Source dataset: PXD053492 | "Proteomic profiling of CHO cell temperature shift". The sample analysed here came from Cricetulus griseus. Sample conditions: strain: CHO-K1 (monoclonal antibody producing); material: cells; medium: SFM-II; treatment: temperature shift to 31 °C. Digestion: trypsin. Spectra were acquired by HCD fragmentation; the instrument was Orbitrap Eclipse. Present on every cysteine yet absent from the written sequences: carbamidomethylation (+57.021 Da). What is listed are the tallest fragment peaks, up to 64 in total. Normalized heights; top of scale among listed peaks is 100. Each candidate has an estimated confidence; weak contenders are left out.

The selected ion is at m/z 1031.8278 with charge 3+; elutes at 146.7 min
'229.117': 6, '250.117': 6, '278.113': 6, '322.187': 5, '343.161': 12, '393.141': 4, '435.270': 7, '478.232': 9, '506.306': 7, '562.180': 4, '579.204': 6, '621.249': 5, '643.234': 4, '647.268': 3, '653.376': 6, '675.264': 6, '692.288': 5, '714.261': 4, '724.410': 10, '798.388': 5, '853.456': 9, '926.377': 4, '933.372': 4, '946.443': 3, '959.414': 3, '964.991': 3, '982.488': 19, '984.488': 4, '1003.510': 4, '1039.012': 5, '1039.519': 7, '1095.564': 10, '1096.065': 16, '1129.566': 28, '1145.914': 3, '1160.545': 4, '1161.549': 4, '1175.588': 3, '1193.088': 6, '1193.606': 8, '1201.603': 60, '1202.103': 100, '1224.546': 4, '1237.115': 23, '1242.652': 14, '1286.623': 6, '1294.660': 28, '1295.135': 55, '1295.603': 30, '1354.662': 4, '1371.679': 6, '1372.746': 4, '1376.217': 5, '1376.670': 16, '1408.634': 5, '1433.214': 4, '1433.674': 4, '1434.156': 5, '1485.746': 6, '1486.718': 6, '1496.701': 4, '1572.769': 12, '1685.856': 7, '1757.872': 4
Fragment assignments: none made
Assignment: no reliable match